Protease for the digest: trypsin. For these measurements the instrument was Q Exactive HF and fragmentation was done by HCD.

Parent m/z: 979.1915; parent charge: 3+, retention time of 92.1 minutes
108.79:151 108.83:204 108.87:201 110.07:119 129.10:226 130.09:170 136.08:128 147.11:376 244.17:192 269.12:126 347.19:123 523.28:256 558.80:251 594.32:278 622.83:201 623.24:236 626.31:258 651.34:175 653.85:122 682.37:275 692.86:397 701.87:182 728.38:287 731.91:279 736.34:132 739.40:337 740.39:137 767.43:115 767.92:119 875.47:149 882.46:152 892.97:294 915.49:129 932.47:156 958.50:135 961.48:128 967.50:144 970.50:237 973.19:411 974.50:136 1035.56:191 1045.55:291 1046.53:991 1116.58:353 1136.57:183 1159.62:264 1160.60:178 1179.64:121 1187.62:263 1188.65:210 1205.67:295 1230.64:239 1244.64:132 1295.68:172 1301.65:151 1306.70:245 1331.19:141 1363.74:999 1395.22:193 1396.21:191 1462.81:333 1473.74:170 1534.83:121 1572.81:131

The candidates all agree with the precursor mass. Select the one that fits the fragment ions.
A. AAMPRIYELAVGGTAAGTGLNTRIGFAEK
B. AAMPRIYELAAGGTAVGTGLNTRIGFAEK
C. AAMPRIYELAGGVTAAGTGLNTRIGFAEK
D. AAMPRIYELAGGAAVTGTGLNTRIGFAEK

Answer: B, AAMPRIYELAAGGTAVGTGLNTRIGFAEK. b and y ions that find a matching peak: 15 for A, 26 for B, 16 for C and 18 for D.

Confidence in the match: 0.99
Fragment annotation: 1363.74 y13+, 973.19 precursor-H2O+++, 692.86 b14-H2O++, 147.11 y1+, 1116.58 b10+, 1462.81 y14+, 1205.67 y11+, 1045.55 b9+, 728.38 b15-H2O++, 731.91 y14++, 594.32 b11++, 682.37 y13++, 1187.62 b11+, 523.28 b9++, 558.80 b10++, 1306.70 y12+, 129.10 y1-H2O+, 1188.65 y11-NH3+, 622.83 b12++, 1395.22 b28++, 1035.56 y9+, 701.87 b14++, 651.34 b13++, 1473.74 b15+, 130.09 y1-NH3+, 932.47 b8+, 1301.65 b13+, 1244.64 b12+, 1572.81 b16+, 136.08 imm(Y), 347.19 y3+, 653.85 y12++, 767.43 y15++